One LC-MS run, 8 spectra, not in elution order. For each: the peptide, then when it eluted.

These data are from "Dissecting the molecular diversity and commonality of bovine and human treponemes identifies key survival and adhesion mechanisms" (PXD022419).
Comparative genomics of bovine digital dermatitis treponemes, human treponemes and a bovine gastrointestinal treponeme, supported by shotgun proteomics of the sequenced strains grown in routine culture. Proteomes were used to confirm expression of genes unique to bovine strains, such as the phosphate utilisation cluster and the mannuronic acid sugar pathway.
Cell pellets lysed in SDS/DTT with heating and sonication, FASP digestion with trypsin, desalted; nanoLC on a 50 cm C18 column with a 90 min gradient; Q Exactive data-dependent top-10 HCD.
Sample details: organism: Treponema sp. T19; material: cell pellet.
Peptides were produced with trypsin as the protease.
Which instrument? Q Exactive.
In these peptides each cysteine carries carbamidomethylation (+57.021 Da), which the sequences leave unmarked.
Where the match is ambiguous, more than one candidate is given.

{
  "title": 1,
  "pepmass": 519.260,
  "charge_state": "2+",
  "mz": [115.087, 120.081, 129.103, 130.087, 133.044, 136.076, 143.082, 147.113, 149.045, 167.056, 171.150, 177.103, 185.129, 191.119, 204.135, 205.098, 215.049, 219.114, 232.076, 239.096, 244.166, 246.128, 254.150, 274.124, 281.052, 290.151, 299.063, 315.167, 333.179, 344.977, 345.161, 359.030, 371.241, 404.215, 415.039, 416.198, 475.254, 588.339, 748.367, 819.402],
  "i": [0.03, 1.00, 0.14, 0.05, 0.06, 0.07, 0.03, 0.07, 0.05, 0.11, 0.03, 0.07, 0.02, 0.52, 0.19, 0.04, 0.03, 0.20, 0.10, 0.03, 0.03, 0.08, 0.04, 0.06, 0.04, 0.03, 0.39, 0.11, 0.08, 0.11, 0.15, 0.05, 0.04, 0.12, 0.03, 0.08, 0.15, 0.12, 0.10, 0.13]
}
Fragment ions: [(115.087, "int(AA-CO)"), (120.081, "imm(F)"), (129.103, "y1-H2O"), (130.087, "y1-NH3"), (133.044, "imm(C(cam))"), (143.082, "int(AA)"), (147.113, "y1"), (185.129, "int(LA)"), (191.119, "a2"), (204.135, "y2"), (219.114, "b2"), (232.076, "int(AC)"), (246.128, "int(CL-CO)"), (274.124, "int(CL)"), (290.151, "b3"), (315.167, "y3-H2O"), (333.179, "y3"), (345.161, "int(ACL)"), (404.215, "y4"), (416.198, "int(ACLA)"), (475.254, "y5"), (588.339, "y6"), (748.367, "y7"), (819.402, "y8")]
Top hit: AFACLAAEGK - 99%
RT: 35.8 min

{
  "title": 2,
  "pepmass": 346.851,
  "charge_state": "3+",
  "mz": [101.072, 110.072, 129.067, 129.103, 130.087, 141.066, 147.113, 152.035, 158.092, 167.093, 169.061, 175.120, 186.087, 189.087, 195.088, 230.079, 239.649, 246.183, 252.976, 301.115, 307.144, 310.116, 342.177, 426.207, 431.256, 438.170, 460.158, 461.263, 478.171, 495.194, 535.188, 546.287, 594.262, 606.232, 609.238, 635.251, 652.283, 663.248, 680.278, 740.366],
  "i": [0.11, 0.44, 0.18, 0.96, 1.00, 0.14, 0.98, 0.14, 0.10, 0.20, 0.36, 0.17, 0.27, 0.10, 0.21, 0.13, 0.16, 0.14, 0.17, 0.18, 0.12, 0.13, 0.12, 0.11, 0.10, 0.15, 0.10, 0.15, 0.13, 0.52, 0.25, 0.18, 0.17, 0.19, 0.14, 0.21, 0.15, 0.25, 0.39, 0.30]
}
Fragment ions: [(101.072, "imm(Q)"), (110.072, "imm(H)"), (129.103, "y1-H2O"), (130.087, "y1-NH3"), (147.113, "y1"), (246.183, "y2"), (301.115, "int(DNA)"), (310.116, "int(GHD)"), (342.177, "y6++"), (426.207, "y8-NH3++"), (431.256, "y4"), (438.170, "int(QGHD)"), (546.287, "y5"), (740.366, "y7")]
Top hit: IGQGHDNAVK - 99%
RT: 14.4 min

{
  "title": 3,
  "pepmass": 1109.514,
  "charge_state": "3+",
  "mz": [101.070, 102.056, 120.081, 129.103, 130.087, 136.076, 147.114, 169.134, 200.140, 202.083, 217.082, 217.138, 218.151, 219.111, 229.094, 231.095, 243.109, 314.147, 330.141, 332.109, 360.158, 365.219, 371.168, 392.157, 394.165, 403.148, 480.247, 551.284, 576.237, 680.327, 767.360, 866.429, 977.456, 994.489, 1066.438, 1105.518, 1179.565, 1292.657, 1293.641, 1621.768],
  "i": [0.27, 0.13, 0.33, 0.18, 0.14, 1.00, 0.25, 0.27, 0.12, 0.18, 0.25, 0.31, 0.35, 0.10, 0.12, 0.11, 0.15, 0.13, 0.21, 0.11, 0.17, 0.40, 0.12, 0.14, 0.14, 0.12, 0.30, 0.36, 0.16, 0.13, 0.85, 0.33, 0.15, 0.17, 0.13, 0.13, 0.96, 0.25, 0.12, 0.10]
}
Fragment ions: [(101.070, "imm(Q)"), (102.056, "imm(E)"), (120.081, "imm(F)"), (129.103, "y1-H2O"), (130.087, "y1-NH3"), (136.076, "imm(Y)"), (147.114, "y1"), (200.140, "y2-H2O"), (202.083, "int(SN)"), (217.082, "int(SE)"), (217.138, "a2"), (218.151, "y2"), (229.094, "int(NN)"), (243.109, "int(NQ)"), (314.147, "int(GQQ)"), (330.141, "int(SNQ)"), (332.109, "int(DSE)"), (360.158, "b3"), (365.219, "y3"), (392.157, "int(NNY)"), (394.165, "int(TEY)"), (403.148, "int(SEAD)"), (480.247, "y4"), (551.284, "y5"), (576.237, "b5"), (680.327, "y6"), (767.360, "y7"), (866.429, "y8"), (977.456, "y9-NH3"), (994.489, "y9"), (1105.518, "y10-NH3"), (1179.565, "y11"), (1292.657, "y12")]
Top hit: IMDSEVNNYFTEYVSNQLGQQVSEADFAK - 99%
RT: 89.8 min

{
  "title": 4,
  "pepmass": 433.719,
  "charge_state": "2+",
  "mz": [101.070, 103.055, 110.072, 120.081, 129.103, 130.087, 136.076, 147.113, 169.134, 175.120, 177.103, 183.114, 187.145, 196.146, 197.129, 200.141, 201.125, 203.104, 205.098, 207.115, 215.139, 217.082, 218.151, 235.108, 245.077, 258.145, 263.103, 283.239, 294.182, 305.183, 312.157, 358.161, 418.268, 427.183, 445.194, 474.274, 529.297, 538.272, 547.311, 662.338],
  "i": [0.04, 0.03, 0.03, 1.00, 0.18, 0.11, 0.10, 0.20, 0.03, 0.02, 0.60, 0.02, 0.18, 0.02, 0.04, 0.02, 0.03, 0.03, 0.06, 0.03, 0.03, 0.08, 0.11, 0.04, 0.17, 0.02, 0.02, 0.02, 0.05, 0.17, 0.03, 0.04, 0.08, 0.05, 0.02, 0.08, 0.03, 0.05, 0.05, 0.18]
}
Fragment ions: [(120.081, "imm(F)"), (129.103, "y1-H2O"), (130.087, "y1-NH3"), (147.113, "y1"), (177.103, "a2"), (200.141, "y2-H2O"), (201.125, "y2-NH3"), (205.098, "b2"), (217.082, "int(DE-CO)"), (218.151, "y2"), (235.108, "int(FD-CO)"), (245.077, "int(DE)"), (263.103, "int(FD)"), (305.183, "y3"), (358.161, "int(DEL)"), (418.268, "y4"), (445.194, "int(DELS)"), (529.297, "y5-H2O"), (547.311, "y5"), (662.338, "y6")]
Top hit: GFDELSAK - 99%
RT: 33.9 min

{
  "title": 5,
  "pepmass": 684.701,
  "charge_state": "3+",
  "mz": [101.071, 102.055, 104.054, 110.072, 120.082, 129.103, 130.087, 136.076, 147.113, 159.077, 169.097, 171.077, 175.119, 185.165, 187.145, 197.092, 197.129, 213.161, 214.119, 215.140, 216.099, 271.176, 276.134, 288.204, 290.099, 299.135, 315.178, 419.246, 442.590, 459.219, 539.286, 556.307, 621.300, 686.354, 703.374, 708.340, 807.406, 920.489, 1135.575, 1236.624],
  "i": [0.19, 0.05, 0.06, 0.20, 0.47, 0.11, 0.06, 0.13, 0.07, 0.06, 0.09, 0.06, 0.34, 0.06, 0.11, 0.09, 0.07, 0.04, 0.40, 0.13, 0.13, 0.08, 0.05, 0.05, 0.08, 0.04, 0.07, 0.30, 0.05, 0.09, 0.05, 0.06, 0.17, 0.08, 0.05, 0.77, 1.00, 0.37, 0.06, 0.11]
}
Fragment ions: [(101.071, "imm(Q)"), (104.054, "imm(M)"), (120.082, "imm(F)"), (159.077, "int(TG)"), (175.119, "y1"), (185.165, "int(IV-CO)"), (187.145, "int(LT-CO)"), (197.092, "b2-NH3"), (197.129, "int(LT-H2O)"), (213.161, "int(IV)"), (214.119, "b2"), (215.140, "int(LT)"), (216.099, "int(SQ)"), (271.176, "y2-NH3"), (276.134, "int(GAF)"), (288.204, "y2"), (290.099, "int(SSD)"), (419.246, "y3"), (539.286, "b6-NH3"), (556.307, "b6"), (621.300, "y5"), (686.354, "b7-NH3"), (703.374, "b7"), (708.340, "y6"), (807.406, "y7"), (920.489, "y8"), (1135.575, "y10"), (1236.624, "y11")]
Top hit: VNLTGAFLTSQIVSSDMLR - 99%
RT: 91.4 min

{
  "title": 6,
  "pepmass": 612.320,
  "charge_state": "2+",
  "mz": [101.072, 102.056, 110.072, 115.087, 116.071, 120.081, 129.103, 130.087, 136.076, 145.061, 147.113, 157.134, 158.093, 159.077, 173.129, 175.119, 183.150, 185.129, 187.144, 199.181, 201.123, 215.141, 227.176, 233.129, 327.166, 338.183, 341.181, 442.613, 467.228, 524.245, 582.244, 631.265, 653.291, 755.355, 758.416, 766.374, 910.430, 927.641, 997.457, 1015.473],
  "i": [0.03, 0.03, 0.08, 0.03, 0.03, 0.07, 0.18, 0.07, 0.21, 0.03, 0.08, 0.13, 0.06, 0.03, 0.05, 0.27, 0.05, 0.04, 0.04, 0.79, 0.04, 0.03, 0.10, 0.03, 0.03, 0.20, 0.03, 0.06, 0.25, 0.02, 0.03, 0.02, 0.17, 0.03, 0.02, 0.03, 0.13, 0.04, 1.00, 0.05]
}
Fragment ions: [(102.056, "imm(E)"), (136.076, "imm(Y)"), (145.061, "int(SG)"), (157.134, "int(LA-CO)"), (158.093, "y1-NH3"), (173.129, "int(IS-CO)"), (175.119, "y1"), (185.129, "int(LA)"), (199.181, "a2"), (201.123, "int(IS)"), (227.176, "b2"), (338.183, "y2"), (467.228, "y3"), (653.291, "y5"), (766.374, "y6"), (910.430, "y8"), (997.457, "y9")]
Top hit: LISGSLADEYR - 99%
RT: 42.7 min

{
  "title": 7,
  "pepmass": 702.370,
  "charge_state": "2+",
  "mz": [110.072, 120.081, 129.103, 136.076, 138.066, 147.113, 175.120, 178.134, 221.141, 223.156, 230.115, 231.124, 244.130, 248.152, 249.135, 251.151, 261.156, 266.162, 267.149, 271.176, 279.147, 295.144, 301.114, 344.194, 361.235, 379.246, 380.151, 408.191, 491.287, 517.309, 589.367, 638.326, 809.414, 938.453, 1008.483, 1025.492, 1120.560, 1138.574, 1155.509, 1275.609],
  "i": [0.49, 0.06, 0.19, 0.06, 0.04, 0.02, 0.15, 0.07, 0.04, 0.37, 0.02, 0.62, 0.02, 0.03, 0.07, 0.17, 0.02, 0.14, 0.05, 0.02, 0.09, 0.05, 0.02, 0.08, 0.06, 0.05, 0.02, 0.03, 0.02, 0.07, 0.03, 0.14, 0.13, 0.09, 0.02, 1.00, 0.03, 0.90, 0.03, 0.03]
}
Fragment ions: [(110.072, "imm(H)"), (136.076, "imm(Y)"), (175.120, "y1"), (223.156, "int(HI-CO)"), (230.115, "int(TQ)"), (248.152, "b2-H2O"), (249.135, "b2-NH3"), (251.151, "int(HI)"), (266.162, "b2"), (271.176, "y2-NH3"), (361.235, "b3-H2O"), (379.246, "b3"), (517.309, "y4"), (638.326, "y10++"), (809.414, "y6"), (938.453, "y7"), (1025.492, "y8"), (1120.560, "y9-H2O"), (1138.574, "y9")]
Top hit: KHISEYETQIR - 99%
RT: 24.2 min

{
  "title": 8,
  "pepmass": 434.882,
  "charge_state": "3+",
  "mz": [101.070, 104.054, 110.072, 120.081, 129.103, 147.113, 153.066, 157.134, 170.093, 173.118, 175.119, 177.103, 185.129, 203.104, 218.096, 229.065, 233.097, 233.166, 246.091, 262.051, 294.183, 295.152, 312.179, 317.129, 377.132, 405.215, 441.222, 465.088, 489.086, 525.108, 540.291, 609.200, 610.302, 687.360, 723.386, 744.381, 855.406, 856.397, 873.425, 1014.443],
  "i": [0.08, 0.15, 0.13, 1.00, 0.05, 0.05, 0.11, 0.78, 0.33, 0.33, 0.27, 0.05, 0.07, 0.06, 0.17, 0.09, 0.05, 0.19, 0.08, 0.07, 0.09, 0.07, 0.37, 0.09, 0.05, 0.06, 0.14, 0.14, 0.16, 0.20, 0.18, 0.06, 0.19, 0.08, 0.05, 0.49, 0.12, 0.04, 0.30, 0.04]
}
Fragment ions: [(104.054, "imm(M)"), (110.072, "imm(H)"), (120.081, "imm(F)"), (157.134, "a2"), (175.119, "y1"), (185.129, "b2"), (218.096, "int(NM-CO)"), (246.091, "int(NM)"), (295.152, "y2-NH3"), (312.179, "y2"), (441.222, "y3"), (540.291, "y4"), (687.360, "y5"), (744.381, "y6"), (855.406, "y7-H2O"), (856.397, "y7-NH3"), (873.425, "y7")]
Top hit: AINMEGFVEHR - 99%
RT: 75.2 min